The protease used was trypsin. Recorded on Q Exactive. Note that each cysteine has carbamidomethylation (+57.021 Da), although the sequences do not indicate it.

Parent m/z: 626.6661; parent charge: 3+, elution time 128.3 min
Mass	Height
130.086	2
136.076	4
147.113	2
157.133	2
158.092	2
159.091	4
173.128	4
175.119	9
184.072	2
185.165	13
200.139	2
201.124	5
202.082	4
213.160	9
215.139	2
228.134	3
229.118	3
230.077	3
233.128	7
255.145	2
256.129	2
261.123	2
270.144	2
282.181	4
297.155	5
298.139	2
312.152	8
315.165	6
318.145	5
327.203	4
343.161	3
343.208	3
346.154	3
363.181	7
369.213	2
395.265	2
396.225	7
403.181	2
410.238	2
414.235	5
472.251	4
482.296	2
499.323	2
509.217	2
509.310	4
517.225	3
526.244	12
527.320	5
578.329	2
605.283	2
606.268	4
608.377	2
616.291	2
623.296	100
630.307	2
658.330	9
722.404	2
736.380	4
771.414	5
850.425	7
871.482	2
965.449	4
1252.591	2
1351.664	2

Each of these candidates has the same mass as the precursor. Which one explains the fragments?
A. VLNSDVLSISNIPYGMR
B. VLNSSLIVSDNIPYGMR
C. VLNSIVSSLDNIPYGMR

The answer is VLNSIVSSLDNIPYGMR, option C.

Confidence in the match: 99%
Fragment assignments:
175.119  y1
363.181  y3
526.244  y4
623.296  y5
312.152  y5 2+
736.380  y6
850.425  y7
965.449  y8
1252.591  y11
1351.664  y12
213.160  b2
327.203  b3
414.235  b4
527.320  b5
158.092  y1-NH3
346.154  y3-NH3
509.217  y4-NH3
606.268  y5-NH3
396.225  b4-H2O
509.310  b5-H2O
608.377  b6-H2O
185.165  a2
499.323  a5
173.128  internal-SI-CO
184.072  internal-NS-H2O
200.139  internal-LN-CO
201.124  internal-SI
202.082  internal-NS
228.134  internal-LN
229.118  internal-LD
230.077  internal-DN
233.128  internal-PY-CO
261.123  internal-PY
297.155  internal-LNS-H2O
315.165  internal-LNS
318.145  internal-PYG
343.161  internal-LDN
403.181  internal-SSLD
136.076  immonium Y